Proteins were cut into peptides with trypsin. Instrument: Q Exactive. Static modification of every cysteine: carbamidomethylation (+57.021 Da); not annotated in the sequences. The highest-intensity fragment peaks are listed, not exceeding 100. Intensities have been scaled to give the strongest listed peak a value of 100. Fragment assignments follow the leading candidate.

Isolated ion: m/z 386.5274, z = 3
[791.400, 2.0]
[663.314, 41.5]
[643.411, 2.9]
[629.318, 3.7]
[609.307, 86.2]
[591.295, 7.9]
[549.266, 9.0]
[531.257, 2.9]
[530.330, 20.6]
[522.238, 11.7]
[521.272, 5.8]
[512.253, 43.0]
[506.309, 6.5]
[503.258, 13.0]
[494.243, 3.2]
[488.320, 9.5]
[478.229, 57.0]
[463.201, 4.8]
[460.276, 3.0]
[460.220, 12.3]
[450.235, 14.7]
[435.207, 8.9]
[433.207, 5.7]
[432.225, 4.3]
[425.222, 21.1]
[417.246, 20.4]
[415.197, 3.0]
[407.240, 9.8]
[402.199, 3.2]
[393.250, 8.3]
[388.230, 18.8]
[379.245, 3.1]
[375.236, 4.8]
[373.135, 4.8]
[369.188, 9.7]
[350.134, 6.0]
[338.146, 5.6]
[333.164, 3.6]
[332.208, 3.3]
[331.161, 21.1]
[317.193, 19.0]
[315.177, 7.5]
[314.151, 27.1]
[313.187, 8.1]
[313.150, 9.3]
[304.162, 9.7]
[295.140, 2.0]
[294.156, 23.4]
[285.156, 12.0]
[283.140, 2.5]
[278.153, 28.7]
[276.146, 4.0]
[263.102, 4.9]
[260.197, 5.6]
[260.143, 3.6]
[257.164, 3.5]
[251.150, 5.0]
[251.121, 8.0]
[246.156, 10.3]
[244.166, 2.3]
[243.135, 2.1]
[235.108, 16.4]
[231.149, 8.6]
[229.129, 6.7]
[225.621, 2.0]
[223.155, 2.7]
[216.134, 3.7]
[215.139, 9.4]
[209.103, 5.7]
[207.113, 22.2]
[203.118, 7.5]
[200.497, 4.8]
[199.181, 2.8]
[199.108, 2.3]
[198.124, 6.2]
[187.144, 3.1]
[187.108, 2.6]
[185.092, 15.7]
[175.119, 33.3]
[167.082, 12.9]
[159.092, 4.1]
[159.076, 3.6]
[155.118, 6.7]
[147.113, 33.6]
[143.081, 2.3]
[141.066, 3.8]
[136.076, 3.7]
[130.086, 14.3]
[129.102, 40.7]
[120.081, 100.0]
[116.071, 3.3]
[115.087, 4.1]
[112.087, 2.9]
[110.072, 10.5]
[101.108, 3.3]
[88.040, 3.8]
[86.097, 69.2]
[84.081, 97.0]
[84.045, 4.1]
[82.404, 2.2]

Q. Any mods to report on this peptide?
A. Modifications to report: none.

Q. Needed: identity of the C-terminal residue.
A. Lysine, i.e. K.

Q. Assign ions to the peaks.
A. y_1 147.113; y_2 278.153; y_3 425.222; y_4 512.253; y_5 609.307; b_2 216.134; b_3 331.161; b_4 478.229; b_5 549.266; y_1-H2O 129.102; y_1-NH3 130.086; y_2-H2O 260.143; y_4-H2O 494.243; y_5-H2O 591.295; y_6-NH3 663.314; b_2-H2O 198.124; b_2-NH3 199.108; b_3-H2O 313.150; b_4-H2O 460.220; b_5-H2O 531.257; a_1 101.108; a_4 450.235; a_5 521.272; internal SDF 350.134; internal PSFM 463.201; imm. K-NH3 84.081; imm. D 88.040; imm. F 120.081

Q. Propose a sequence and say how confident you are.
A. KSDFAPSFMK
How sure: 99%
Close rivals: none found
Likely co-fragmented peptide: GVHIVFDAAAR (3+, m/z 385.88): y_1 175.119; y_2 246.156; b_3 294.156; y_3 317.193; y_4 388.230; b_4 407.240; y_5 503.258; b_5 506.309